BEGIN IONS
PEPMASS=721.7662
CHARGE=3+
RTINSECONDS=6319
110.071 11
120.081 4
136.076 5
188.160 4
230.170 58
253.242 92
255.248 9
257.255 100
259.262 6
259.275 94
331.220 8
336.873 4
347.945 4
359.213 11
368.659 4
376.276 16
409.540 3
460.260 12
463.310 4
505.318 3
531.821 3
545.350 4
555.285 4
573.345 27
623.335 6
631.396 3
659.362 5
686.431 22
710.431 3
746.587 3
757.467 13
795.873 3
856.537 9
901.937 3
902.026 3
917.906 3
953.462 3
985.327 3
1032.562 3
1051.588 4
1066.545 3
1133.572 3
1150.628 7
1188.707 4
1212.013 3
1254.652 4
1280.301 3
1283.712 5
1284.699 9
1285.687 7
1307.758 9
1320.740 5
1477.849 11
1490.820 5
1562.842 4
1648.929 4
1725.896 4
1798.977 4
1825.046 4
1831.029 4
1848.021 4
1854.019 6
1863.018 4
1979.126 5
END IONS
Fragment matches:
* 376.28 = y1+ +K(+229.16)
* 505.32 = y2+ +E
* 1307.76 = y7+
* 1477.85 = y9+ +AV
* 359.21 = b1+ +(+229.16)-E
* 460.26 = b2+ +T
* 573.35 = b3+ +I
* 686.43 = b4+ +I
* 757.47 = b5+ +A
* 856.54 = b6+ +V
* 1188.71 = y6-H2O+
* 1283.71 = b10-H2O+
* 1284.70 = b10-NH3+
* 331.22 = a1+
* 545.35 = a3+
* 230.17 = cleaved tag
Candidate peptides:
1. (+229.16)-ETIIAVTNTEK(+229.16)EK(+229.16) (99%)
Mods: a TMT 6/10/11-plex tag on the N-terminus, a TMT 6/10/11-plex tag on K11 and a TMT 6/10/11-plex tag on K13 | Formula: C87[13C]12H170N19[15N]3O30 | Monoisotopic mass: 2162.2767 Da | Precursor error: +0.0 ppm | Backbone bonds with an ion: 8 of 12 | Protein: Uncharacterized protein (MGAL_10B076897, A0A8B6DI09) | Location: 182-194 | Species: Mytilus galloprovincialis | Measured neutral mass: 2162.277 Da

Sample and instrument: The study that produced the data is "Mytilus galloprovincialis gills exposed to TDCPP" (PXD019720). organism=Mytilus galloprovincialis. Recorded for this sample: run type: fraction series; material: gills; mixed conditions: control, solvent control (acetone) and TDCPP 10 µg/L at 7 and 28 days; extract: high pH reversed-phase peptide fraction; fraction: fraction 5. Proteins were subjected to digestion with trypsin. Instrument: LTQ Orbitrap Elite.